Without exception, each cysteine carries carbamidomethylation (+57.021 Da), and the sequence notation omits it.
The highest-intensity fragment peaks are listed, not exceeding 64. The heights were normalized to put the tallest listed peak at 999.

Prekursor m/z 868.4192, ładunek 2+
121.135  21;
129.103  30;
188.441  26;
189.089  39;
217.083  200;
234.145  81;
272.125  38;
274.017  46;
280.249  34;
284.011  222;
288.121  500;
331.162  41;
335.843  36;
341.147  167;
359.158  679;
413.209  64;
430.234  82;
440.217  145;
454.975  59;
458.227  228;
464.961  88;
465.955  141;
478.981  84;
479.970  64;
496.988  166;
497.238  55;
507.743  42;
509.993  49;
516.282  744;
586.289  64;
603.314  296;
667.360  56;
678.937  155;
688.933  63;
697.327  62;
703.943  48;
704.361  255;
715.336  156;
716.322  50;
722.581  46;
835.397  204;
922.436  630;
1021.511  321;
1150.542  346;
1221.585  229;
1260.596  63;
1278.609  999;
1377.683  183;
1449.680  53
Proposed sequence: SEAAVGAEVSMTSPGQSK
Match probability: 0.99
Not ruled out: n/a
PTMs: none
Explained intensity: 80%
Cleavages seen: 13 of 17
Source protein: Dual specificity tyrosine-phosphorylation-regulated kinase 4 (DYRK4, Q9NR20)
Position in protein: 489-506
Organism: Homo sapiens
Stretches of unproven order: S1-E2, P14-Q16, S17-K18
Assignments:
y2	234.145
y5	516.282
y6	603.314
y7	704.361
y8	835.397
y9	922.436
y10	1021.511
y11	1150.542
y12	1221.585
y13	1278.609
y14	1377.683
b2	217.083
b3	288.121
b4	359.158
b5	458.227
b7	586.289
b8	715.336
y1-H2O	129.103
y13-H2O	1260.596
b4-H2O	341.147
b5-H2O	440.217
b6-H2O	497.238
a2	189.089
a4	331.162
a5	430.234
int(EAA)	272.125

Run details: Biological source: Homo sapiens. Proteins were cut into peptides with trypsin. Acquired with HCD fragmentation.